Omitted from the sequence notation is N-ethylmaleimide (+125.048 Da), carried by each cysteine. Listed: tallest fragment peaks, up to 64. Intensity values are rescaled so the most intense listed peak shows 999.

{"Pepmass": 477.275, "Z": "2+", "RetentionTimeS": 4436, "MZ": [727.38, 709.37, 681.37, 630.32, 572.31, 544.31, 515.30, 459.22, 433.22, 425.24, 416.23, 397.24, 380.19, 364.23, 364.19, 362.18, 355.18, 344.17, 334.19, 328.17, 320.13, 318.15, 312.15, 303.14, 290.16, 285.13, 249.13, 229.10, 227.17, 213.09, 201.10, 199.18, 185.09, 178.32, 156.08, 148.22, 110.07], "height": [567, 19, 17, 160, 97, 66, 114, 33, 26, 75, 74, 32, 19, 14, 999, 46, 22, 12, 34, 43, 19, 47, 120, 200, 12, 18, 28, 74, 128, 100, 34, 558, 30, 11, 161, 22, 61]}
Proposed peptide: LIPDVIFH (0.70); LIPDVLFH (0.30)
Mass alone cannot separate the I and L versions.
Measured neutral mass: 952.535 Da
Labelled peaks, assuming the first: immonium H (110.07); y_1 (156.08); internal PD-CO (185.09); a_2 (199.18); internal PD (213.09); b_2 (227.17); y_2-H2O (285.13); y_2 (303.14); internal PDV (312.15); y_6-H2O^2 (355.18); y_6^2 (364.19); y_3 (416.23); internal IPDV (425.24); y_4 (515.30); internal PDVIF (572.31); y_5 (630.32); y_6-H2O (709.37); y_6 (727.38)

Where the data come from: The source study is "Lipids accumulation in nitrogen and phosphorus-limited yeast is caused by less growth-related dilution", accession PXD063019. The study's record names Yarrowia lipolytica and Rhodotorula toruloides. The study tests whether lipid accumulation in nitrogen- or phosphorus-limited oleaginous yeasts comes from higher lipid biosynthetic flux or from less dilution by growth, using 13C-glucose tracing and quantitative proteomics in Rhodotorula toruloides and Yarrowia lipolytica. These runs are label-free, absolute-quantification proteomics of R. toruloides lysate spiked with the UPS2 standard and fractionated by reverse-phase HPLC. Proteins were proteolysed with trypsin. MS2 fragmentation method: HCD.